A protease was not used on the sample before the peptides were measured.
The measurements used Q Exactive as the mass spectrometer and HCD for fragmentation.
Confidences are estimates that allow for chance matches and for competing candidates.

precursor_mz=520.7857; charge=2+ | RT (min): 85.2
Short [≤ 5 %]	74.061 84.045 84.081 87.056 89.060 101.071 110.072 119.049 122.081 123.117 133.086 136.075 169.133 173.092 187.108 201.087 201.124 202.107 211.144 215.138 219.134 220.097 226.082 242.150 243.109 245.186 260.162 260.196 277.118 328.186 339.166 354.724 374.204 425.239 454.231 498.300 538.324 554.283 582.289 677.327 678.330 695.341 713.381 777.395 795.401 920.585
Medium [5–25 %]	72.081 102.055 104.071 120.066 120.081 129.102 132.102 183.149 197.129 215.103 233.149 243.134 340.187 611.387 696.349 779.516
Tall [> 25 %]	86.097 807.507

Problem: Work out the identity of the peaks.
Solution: 132.102 = y1+, 260.162 = y2+, 374.204 = y3+, 713.381 = y6+, 215.103 = b2+, 328.186 = b3+, 425.239 = b4+, 538.324 = b5+, 242.150 = y2-H2O+, 243.134 = y2-NH3+, 187.108 = a2+, 183.149 = int LP-CO, 211.144 = int LP, 243.109 = int NQ, 340.187 = int PIE, 454.231 = int PIEN, 582.289 = int PIENQ, 72.081 = V immonium, 84.045 = E-H2O immonium, 86.097 = L/I immonium, 87.056 = N immonium, 101.071 = Q immonium, 102.055 = E immonium

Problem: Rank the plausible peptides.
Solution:
* VDLPIENQL (0.99)